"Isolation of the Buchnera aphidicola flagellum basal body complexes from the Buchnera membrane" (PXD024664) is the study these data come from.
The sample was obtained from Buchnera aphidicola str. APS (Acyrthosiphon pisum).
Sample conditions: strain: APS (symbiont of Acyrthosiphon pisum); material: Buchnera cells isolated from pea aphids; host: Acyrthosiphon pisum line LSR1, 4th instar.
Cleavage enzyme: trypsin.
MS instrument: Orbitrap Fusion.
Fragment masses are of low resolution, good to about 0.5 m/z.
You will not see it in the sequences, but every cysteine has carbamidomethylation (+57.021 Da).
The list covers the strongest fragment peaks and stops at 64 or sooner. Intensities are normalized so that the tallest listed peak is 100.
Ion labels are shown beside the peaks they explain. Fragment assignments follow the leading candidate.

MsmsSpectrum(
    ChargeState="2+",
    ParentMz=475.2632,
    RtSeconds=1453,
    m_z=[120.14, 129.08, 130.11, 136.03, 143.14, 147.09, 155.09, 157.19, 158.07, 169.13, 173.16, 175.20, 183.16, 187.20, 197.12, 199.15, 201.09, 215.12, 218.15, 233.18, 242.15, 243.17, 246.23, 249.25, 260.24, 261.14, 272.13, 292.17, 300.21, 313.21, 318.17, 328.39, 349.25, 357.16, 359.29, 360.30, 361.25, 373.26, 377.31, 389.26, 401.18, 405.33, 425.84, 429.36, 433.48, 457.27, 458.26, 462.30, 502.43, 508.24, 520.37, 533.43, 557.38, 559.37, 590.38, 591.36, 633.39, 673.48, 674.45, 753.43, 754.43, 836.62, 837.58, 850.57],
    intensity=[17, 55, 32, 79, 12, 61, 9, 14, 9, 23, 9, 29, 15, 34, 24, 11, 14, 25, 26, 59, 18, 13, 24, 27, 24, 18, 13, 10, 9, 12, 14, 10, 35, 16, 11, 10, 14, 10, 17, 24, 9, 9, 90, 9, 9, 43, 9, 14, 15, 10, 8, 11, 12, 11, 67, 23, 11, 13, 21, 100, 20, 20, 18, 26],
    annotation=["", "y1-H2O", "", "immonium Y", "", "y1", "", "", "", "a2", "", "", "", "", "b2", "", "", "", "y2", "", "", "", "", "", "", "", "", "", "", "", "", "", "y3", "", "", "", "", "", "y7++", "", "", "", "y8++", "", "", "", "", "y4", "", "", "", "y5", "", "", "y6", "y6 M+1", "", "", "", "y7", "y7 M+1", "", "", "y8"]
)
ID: VPYGAIMAK
Match confidence: confident
Alternatives: none close
Elemental formula: C44H72N10O11S; Explained intensity: 46%; Cleavages seen: 8 of 8; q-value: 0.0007; Measured neutral mass: 948.512 Da; Order not shown by the fragments: none